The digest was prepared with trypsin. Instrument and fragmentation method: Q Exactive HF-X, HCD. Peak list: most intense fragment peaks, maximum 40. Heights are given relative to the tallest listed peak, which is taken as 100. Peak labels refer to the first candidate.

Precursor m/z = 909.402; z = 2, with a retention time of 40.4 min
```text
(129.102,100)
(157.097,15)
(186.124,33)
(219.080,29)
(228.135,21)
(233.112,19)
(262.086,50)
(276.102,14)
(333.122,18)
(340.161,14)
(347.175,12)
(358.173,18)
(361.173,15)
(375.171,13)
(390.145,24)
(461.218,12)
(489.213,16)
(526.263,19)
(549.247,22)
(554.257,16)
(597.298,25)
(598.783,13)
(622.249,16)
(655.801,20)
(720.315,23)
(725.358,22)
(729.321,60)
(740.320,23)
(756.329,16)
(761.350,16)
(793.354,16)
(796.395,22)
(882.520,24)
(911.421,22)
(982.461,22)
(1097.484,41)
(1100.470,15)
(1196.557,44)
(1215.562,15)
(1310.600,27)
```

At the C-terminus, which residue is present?
Residue: aspartate (D).

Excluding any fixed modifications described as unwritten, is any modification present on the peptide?
Yes. Modification list: deamidation on N1 and oxidation on M16.

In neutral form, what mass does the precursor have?
1816.789 Da, i.e. (m/z − 1.00728) × 2.

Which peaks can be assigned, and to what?
y2 = 233.112, y4 = 361.173, y6 = 622.249, b4 = 358.173, b6 = 526.263, b7 = 597.298, b9 = 725.358, b10 = 796.395, b11 = 911.421, b12 = 982.461, b13 = 1097.484, b13++ = 549.247, b14 = 1196.557, b14++ = 598.783, b15 = 1310.600, b15++ = 655.801, b16++ = 729.321, b18++ = 793.354, b4-H2O = 340.161, b16-H2O++ = 720.315, b17-NH3++ = 756.329, GV-CO internal = 129.102, GV internal = 157.097, GK internal = 186.124, M(+15.99)A internal = 219.080, AGV internal = 228.135, NM(+15.99) internal = 262.086, M(+15.99)AG internal = 276.102, NM(+15.99)A internal = 333.122, M(+15.99)AGV internal = 375.171, NM(+15.99)AG internal = 390.145

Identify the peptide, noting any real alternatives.
1. N(+0.98)GGKPAAGAADADVNM(+15.99)AGVD, probability 0.95

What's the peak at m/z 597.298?
m/z 597.298 is labelled b7, which refers to the first 7 residues (NGGKPAA), charge 1+.

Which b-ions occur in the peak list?
b4, b6, b7, b9, b10, b11, b12, b13, b14, b15, b16 and b18.

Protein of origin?
50S ribosomal protein L24, chloroplastic (Esi_0091_0005, D7G8N0), residues 152 to 171.

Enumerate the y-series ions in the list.
y2, y4 and y6.